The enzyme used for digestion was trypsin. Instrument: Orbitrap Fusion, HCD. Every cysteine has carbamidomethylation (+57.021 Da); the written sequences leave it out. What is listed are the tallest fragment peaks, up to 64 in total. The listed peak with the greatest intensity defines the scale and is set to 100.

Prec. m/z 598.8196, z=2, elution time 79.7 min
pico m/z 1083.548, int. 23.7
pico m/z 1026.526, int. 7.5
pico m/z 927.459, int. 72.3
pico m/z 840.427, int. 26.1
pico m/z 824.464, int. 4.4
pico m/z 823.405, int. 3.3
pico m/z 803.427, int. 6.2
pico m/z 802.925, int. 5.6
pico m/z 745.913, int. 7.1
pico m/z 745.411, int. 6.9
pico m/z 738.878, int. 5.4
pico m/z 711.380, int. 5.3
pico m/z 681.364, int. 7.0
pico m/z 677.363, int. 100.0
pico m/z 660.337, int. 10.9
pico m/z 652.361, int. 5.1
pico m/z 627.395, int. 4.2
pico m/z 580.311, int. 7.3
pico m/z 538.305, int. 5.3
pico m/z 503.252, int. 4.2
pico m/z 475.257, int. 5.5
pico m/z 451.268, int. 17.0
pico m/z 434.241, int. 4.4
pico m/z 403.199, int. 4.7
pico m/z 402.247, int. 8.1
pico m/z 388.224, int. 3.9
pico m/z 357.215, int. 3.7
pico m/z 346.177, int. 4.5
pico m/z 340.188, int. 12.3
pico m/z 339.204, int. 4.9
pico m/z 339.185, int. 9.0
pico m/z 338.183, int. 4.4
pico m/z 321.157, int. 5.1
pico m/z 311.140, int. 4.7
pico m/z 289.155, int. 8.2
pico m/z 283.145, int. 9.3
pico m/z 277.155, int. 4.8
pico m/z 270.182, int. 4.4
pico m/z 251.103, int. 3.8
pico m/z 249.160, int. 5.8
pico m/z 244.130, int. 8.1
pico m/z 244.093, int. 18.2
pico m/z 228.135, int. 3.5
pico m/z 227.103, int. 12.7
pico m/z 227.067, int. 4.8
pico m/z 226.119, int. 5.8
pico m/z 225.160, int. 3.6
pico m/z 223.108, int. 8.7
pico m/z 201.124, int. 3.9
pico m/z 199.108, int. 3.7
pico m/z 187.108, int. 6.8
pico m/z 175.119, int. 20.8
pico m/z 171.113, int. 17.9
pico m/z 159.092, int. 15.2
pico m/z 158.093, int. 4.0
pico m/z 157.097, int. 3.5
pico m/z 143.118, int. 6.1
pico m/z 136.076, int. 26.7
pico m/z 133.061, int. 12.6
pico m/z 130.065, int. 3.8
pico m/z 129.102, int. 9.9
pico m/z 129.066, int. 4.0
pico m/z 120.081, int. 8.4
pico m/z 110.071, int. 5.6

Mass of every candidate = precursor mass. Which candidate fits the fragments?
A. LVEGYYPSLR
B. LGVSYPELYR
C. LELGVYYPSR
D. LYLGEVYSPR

B, which is LGVSYPELYR. Matched b and y ions stand at 2 for A, 13 for B, 2 for C and 3 for D.

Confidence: very high, 99%
Fragment matches: 677.363 is y5, 927.459 is y7, 136.076 is immonium Y, 840.427 is y6, 1083.548 is y9, 175.119 is y1, 171.113 is b2, 451.268 is y3, 227.103 is PE internal, 340.188 is PEL internal, 660.337 is y5-NH3, 129.102 is GV-CO internal, 339.185 is y5^2, 223.108 is SY-CO internal, 244.130 is GVS internal, 1026.526 is y8, 580.311 is y4, 187.108 is VS internal, 143.118 is a2, 226.119 is GVS-H2O internal, 249.160 is LY-CO internal, 321.157 is y2-NH3, 339.204 is b4-H2O, 277.155 is LY internal, 338.183 is y2, 434.241 is y3-NH3, 270.182 is b3, 503.252 is YPEL internal, 158.093 is y1-NH3, 251.103 is SY internal, 357.215 is b4, 199.108 is PE-CO internal, 157.097 is GV internal, 823.405 is y6-NH3